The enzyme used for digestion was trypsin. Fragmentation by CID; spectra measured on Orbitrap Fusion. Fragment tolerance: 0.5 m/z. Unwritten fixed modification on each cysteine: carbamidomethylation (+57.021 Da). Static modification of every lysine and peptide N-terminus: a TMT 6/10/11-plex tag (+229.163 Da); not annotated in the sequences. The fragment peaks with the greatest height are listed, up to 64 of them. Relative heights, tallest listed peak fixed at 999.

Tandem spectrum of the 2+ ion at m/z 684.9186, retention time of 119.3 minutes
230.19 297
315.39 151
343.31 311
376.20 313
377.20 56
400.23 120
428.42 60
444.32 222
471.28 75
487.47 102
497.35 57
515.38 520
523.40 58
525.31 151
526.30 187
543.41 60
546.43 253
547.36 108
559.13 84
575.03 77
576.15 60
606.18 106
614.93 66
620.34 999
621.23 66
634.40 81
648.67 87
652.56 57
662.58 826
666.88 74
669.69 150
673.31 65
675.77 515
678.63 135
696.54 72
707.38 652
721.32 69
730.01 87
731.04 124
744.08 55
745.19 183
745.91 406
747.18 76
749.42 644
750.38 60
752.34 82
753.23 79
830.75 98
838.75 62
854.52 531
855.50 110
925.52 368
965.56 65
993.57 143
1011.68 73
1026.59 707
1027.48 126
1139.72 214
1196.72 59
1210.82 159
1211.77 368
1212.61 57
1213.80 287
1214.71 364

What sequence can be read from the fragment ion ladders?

At charge 2+, a precursor m/z of 684.9186 gives a neutral mass of 1367.823 Da.

y ladder (C-terminus first), start = water + proton (19.018):
y1 376.20: +357.18 = K(+229.16)
y2 523.40: +147.20 = F
y3 620.34: +96.94 = P
y4 707.38: +87.04 = S
y5 854.52: +147.14 = F
y6 925.52: +71.00 = A
y7 1026.59: +101.07 = T
MH+ exceeds the last y ion by 342.24, corresponding to L/I with the terminal +229.16

The b series goes from the N-terminus, and its starting value is a proton (1.007):
b1 343.31: +342.30 = L/I with the terminal +229.16
b2 444.32: +101.01 = T
b3 515.38: +71.06 = A
b5 749.42: +234.04 = a mass that would fit A + Y, or F + S, or H + P, or M(+15.99) + S
b7 993.57: +244.15 = a mass that would fit D + E, or F + P, or L/I + M, or M(+15.99) + P
The last b ion falls 357.25 short of MH+ minus water, which corresponds to K(+229.16)

The matched sequence, LTAFSPFK, has a theoretical mass of 1367.822 Da. Caveat: nothing in these steps tells L from I.

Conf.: confident
Ions assigned: y3 = 620.34 | y7 = 1026.59 | y4 = 707.38 | b5 = 749.42 | y5 = 854.52 | b3 = 515.38 | precursor-H2O++ = 675.77 | y6 = 925.52 | y1 = 376.20 | b1 = 343.31 | b2 = 444.32 | a1 = 315.39 | b7 = 993.57 | y7 iso1 = 1027.48 | y5 iso1 = 855.50 | a3 = 487.47 | a4 = 634.40 | y3 iso1 = 621.23 | a7 = 965.56 | b5 iso1 = 750.38 | y2 = 523.40 | b3-H2O = 497.35 | y1 iso1 = 377.20